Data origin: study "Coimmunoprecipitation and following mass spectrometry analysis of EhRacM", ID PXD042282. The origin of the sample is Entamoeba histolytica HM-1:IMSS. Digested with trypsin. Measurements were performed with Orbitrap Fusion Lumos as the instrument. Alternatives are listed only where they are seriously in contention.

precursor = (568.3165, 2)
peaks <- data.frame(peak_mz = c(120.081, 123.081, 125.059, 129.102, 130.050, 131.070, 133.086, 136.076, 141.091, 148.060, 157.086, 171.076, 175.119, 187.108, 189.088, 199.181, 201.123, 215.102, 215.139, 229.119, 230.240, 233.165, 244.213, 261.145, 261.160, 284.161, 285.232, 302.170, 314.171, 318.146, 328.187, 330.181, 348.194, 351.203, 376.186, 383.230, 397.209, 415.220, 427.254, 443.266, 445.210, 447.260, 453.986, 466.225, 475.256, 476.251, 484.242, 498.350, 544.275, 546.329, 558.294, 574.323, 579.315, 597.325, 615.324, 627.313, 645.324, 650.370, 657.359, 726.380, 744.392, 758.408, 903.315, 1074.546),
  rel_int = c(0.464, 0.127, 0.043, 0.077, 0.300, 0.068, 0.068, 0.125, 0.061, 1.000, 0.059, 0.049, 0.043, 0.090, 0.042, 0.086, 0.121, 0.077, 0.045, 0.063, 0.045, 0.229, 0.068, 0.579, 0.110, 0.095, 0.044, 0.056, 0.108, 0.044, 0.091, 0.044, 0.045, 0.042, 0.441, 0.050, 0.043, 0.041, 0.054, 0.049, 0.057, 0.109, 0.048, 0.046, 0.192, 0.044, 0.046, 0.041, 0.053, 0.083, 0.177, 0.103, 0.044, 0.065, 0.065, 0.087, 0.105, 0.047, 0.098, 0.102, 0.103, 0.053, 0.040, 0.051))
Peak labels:
| m/z | ion |
|---|---|
| 120.081 | imm. F |
| 130.050 | y1-18 |
| 148.060 | y1 |
| 171.076 | int(TS-18) |
| 187.108 | int(DV-28) |
| 189.088 | int(TS) |
| 201.123 | int(VT) |
| 215.102 | int(DV) |
| 229.119 | int(LD) |
| 233.165 | a2 |
| 261.145 | y2 |
| 261.160 | b2 |
| 284.161 | int(TSL-18) |
| 302.170 | int(TSL) |
| 314.171 | int(DVV) |
| 328.187 | int(LDV) |
| 348.194 | a3 |
| 376.186 | b3 |
| 415.220 | int(DVVT) |
| 427.254 | int(LDVV) |
| 447.260 | a4 |
| 475.256 | b4 |
| 546.329 | a5 |
| 574.323 | b5 |
| 657.359 | b6-18 |
| 744.392 | b7-18 |
Top candidate: FLDVVTSLLE (very strong, 99%)
Modified residues: none; Calculated monoisotopic mass: 1134.6172 Da; Explained intensity: 66%; Bond coverage: 6 of 9; Protein match: EF-hand calcium-binding domain containing protein (EHI_060740, C4MBE2); Stretches of unproven order: F1-L2, T6-L8